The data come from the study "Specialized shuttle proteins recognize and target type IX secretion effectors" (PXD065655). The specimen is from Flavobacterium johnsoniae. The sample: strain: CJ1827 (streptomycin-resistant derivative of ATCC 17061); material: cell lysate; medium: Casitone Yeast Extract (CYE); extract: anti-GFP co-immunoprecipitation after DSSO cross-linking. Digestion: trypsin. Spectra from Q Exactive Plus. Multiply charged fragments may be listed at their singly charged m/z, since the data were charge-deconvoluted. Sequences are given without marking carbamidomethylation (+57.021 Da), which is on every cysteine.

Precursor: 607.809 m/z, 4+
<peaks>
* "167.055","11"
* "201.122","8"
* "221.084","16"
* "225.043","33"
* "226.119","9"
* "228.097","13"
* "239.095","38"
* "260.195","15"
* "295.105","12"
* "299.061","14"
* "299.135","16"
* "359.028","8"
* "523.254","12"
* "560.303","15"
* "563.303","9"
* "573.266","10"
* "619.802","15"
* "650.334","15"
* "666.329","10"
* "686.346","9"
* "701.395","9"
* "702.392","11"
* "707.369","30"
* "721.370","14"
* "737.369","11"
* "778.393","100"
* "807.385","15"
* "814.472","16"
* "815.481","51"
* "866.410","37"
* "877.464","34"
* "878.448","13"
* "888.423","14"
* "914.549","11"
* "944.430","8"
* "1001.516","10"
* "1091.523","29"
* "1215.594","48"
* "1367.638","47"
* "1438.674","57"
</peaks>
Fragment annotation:
y(2): 260.20
y(5): 563.30
y(6): 650.33
y(7): 721.37
y(8): 778.39
y(9): 877.46
b(5): 666.33
b(6): 737.37
b(7): 866.41
b(10): 1091.52
b(11)++: 619.80
b(12): 1367.64
b(13): 1438.67
internal PGA: 226.12
internal PGAFEA: 573.27
Proposed sequence: KHDWVAEPGAFEAIVGASSTDIK
Assignment confidence: high, 99%
Close rivals: none
Mods: none
Formula: C109H166N28O35
Calculated monoisotopic mass: 2427.2070 Da